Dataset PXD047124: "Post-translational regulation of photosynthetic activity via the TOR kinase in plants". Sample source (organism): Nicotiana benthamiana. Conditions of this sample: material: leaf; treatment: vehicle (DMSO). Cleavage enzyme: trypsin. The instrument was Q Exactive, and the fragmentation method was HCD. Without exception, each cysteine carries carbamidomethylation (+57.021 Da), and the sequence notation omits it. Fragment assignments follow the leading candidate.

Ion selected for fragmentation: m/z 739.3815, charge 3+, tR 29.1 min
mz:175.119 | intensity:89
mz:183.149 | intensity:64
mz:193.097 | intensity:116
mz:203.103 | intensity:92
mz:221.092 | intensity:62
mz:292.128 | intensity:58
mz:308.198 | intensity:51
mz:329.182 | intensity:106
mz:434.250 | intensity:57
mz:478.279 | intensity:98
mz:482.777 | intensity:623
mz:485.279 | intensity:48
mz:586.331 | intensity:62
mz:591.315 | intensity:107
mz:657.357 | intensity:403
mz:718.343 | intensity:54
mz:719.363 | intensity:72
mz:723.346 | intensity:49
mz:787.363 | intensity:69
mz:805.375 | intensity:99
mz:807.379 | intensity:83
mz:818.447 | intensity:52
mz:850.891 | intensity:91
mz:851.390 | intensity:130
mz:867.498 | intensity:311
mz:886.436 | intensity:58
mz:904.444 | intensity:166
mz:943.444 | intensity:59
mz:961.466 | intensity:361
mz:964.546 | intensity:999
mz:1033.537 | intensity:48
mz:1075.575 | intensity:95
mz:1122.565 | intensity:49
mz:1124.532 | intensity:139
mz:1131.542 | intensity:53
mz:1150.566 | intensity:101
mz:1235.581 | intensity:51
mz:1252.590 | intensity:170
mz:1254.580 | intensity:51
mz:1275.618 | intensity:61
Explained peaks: 657.357 is y6, 329.182 is y6++, 867.498 is y8, 434.250 is y8++, 964.546 is y9, 482.777 is y9++, 718.343 is b6, 805.375 is b7, 904.444 is b8, 961.466 is b9, 1124.532 is b10, 1252.590 is b11, 1075.575 is y10-NH3, 787.363 is b7-H2O, 886.436 is b8-H2O, 193.097 is internal-GY-CO, 221.092 is internal-GY, 292.128 is internal-YQ, 308.198 is internal-PPL, 591.315 is internal-PPLPAD
Best match: KELDMTSVGYQPPLPADQVK [very likely]
Modifications: none; Chemical formula: C98H158N24O32S; Calculated monoisotopic mass: 2215.1195 Da; Precursor mass error: +1.4 ppm; Matched intensity: 75%; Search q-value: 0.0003; Protein match: Ribonuclease P protein subunit p25-like protein isoform X1 (LOC104247320, A0A1U7YQU3); Residues: 115-134